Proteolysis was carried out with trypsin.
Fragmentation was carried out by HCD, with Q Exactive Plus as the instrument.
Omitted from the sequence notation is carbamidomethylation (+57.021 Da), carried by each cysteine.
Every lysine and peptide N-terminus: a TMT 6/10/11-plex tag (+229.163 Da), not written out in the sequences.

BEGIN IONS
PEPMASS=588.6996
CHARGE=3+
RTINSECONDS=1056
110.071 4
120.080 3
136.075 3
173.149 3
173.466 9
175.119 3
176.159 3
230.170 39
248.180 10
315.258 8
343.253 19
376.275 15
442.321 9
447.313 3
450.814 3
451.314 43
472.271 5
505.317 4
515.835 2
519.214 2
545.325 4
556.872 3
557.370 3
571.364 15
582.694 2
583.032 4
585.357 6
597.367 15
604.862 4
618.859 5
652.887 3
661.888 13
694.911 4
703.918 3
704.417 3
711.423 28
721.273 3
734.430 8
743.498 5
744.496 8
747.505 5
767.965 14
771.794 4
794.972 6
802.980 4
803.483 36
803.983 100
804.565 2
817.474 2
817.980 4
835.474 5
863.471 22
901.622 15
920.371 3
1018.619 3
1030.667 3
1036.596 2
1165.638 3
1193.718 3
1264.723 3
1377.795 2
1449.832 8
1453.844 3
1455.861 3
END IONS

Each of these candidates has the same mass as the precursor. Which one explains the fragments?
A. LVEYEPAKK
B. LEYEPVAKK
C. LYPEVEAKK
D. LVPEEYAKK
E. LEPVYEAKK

A, which is LVEYEPAKK.

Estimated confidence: 98%
Matched peaks:
- 136.08: immonium Y
- 230.17: cleaved tag
- 315.26: a1
- 343.25: b1
- 376.28: y1
- 442.32: b2
- 451.31: y4²⁺
- 515.84: y5²⁺
- 571.36: b3
- 582.69: precursor-H2O³⁺
- 583.03: precursor-H2O³⁺ iso1
- 597.37: y6²⁺
- 652.89: y7-H2O²⁺
- 661.89: y7²⁺
- 694.91: b8²⁺
- 711.42: y8²⁺
- 734.43: b4
- 804.57: y3
- 835.47: a5
- 863.47: b5
- 901.62: y4
- 1030.67: y5
- 1193.72: y6